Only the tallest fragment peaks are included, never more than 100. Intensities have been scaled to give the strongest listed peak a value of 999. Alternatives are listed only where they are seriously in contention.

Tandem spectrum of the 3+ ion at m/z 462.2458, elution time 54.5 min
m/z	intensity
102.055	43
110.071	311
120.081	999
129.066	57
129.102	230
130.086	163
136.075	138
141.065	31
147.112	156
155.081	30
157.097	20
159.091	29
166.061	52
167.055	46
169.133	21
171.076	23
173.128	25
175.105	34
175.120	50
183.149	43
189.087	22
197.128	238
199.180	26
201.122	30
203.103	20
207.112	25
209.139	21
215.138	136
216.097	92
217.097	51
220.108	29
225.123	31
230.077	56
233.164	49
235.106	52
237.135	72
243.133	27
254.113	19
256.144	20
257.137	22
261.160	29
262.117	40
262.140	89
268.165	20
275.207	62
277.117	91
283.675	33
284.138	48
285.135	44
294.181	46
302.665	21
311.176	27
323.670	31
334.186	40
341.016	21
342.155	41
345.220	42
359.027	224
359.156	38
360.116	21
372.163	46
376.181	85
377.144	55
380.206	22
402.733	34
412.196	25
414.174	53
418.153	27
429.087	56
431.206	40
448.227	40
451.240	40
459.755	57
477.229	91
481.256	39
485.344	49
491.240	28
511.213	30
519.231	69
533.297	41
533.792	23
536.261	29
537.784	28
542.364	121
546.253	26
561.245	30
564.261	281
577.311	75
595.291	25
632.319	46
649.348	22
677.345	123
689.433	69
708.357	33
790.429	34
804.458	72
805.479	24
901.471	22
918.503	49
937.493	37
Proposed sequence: NPVHFLLSTNDK [confident]
Monoisotopic mass: 1383.7147 Da
Precursor mass error: +0.7 ppm
Measured neutral mass: 1383.716 Da
Assignments:
120.081,imm F
110.071,imm H
564.261,y5+
129.102,y1-H2O+
130.086,y1-NH3+
147.112,y1+
677.345,y6+
477.229,y4+
262.140,y2+
376.181,y3+
334.186,int. PVH
431.206,b4-NH3+
448.227,b4+
481.256,int. PVHF
359.156,y3-NH3+
937.493,y8+
790.429,y7+
537.784,y9++
418.153,int. STND
546.253,y5-H2O+
595.291,b5+

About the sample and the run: Species sampled: Drosophila melanogaster. The proteins underwent trypsin digestion. Instrument: Q Exactive (fragmentation by HCD).